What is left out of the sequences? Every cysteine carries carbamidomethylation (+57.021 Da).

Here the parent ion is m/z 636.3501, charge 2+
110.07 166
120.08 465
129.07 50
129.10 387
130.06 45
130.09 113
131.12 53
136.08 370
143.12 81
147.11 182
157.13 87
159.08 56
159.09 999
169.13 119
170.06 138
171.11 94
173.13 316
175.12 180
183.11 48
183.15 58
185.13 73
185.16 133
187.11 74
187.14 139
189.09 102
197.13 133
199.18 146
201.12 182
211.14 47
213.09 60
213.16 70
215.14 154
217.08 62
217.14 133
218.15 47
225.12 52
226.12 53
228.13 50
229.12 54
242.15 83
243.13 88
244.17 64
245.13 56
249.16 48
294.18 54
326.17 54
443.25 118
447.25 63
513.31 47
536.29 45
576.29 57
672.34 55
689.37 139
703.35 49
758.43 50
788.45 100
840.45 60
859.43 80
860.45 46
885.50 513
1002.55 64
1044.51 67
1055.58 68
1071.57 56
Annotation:
  129.10 y_1-18
  130.09 y_1-17
  147.11 y_1
  159.09 W immonium
  173.13 a_2
  183.11 b_2-18
  201.12 b_2
  443.25 y_8^2+
  447.25 y_4
  536.29 y_9^2+
  576.29 y_5
  689.37 y_6
  788.45 y_7
  885.50 y_8
  1071.57 y_9
What it could be:
* SIWPVLEQATK (prob. 99%)
Mods: none | Calculated monoisotopic mass: 1270.6921 Da | Error: -5.1 ppm | Explained intensity: 42% | Backbone bonds with an ion: 7 of 10 | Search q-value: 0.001 | Observed mass: 1270.686 Da | Residues the ladder does not order: S1-I2, Q8-T10

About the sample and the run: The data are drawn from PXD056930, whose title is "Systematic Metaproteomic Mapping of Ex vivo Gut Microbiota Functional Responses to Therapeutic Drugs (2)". Sample conditions: organism: human gut metagenome; material: feces (ex vivo cultured gut microbiota). Peptides were produced with trypsin as the protease. The fragmentation method was HCD, and the measurements were made on Orbitrap Exploris 480.